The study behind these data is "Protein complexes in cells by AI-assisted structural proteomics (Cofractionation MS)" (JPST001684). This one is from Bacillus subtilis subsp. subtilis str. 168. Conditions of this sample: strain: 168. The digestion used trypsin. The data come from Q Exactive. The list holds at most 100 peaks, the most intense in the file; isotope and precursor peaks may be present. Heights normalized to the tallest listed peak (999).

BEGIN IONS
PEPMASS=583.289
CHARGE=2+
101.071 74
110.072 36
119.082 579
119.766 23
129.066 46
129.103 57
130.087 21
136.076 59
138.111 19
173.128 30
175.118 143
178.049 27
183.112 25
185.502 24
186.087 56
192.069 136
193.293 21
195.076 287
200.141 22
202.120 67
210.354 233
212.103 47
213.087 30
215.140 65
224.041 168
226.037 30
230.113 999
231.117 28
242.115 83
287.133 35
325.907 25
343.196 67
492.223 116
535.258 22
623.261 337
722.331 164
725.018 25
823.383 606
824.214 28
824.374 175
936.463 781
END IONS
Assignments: 175.12 -> y1+, 492.22 -> y4+, 623.26 -> y5+, 722.33 -> y6+, 823.38 -> y7+, 936.46 -> y8+, 230.11 -> b2+, 343.20 -> b3+, 287.13 -> y2-NH3+, 212.10 -> b2-H2O+, 213.09 -> b2-NH3+, 202.12 -> a2+, 215.14 -> int. IT, 231.12 -> int. VM, 101.07 -> imm(Q)
Best match: TQITVMGMER, probability 99%
Mods: none | Calculated monoisotopic mass: 1164.5631 Da | Observed mass: 1164.563 Da